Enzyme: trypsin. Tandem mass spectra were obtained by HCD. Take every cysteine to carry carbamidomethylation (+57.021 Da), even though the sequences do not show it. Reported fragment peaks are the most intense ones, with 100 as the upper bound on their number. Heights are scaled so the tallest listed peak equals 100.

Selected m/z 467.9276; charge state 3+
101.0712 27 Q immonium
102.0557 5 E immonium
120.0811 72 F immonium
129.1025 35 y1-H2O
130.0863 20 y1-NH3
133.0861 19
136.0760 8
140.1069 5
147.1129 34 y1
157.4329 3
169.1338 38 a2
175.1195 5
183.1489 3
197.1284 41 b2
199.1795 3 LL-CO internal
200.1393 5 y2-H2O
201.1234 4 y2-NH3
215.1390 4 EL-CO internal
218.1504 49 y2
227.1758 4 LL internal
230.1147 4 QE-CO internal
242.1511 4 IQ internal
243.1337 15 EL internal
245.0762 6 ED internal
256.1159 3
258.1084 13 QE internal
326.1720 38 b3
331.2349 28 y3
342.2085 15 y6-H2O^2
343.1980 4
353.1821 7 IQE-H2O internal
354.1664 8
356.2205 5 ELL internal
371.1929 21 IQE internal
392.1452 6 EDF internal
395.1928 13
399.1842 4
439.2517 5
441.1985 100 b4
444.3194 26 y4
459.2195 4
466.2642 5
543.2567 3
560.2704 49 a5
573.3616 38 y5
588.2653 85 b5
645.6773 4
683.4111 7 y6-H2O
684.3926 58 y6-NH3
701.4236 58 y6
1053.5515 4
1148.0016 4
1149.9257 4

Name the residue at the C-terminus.
It is lysine (K).

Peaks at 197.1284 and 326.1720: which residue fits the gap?
Observed 129.0436, residue mass 129.0426, matched to glutamate (E).

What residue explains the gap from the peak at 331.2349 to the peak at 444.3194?
Gap of 113.0845 observed, consistent with residue mass 113.0841 for leucine or isoleucine (L/I).

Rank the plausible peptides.
PVEDFIQELLAK
Probability correct: 0.99

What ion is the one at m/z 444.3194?
m/z 444.3194 represents y4, namely the last 4 residues (LLAK), charge 1+.

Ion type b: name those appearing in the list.
b2, b3, b4 and b5.

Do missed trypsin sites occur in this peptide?
None were missed.